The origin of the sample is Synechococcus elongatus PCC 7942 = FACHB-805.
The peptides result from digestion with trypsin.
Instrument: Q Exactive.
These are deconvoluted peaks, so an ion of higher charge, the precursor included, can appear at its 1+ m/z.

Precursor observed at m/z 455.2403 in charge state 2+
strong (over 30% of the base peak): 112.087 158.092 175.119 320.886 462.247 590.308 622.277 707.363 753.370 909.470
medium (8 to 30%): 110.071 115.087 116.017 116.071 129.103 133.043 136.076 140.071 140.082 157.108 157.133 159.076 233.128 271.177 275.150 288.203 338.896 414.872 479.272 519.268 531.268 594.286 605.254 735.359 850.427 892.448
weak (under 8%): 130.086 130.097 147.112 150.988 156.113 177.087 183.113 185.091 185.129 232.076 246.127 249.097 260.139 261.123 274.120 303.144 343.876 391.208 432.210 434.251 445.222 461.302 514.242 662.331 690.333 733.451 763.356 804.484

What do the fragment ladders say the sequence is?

The precursor, m/z 455.2403 with charge state 2+, has neutral mass 908.466 Da.

Reading from the C-terminal end, the y series starts at water plus a proton (19.018):
y1 175.119: +156.101 = R
y2 288.203: +113.084 = L/I
y4 519.268: +231.065 = possibly A + C(+57.02) (order not shown)
y5 590.308: +71.040 = A
y6 753.370: +163.062 = Y
MH+ - last y ion: 156.10 = R

b series, read from the N-terminus, beginning at a proton (1.007):
b? 391.208: +390.201 = an unassigned stretch
b? 462.247: +71.039 = A
b? 622.277: +160.030 = C(+57.02)
b? 735.359: +113.082 = L/I
Difference between MH+ less water and the last b ion: 156.10 = R

The peptide assignment is RYAAC[+57.0215]IR, for which the calculated mass is 908.465 Da. The masses do not tell L from I, so that choice is not read from the ladders.

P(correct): 99%
Marked peaks: 112.087 Imm-R-NH3; 133.043 Imm-C(cam); 136.076 Imm-Y; 157.108 y1-H2O+; 158.092 y1-NH3+; 175.119 y1+; 260.139 y4++; 271.177 y2-NH3+; 288.203 y2+; 303.144 b2-NH3+; 391.208 b3+; 434.251 a4+; 445.222 b4-NH3+; 462.247 b4+; 519.268 y4+; 590.308 y5+; 594.286 a5+; 605.254 b5-NH3+; 622.277 b5+; 707.363 a6+; 735.359 b6+; 753.370 y6+; 909.470 precursor+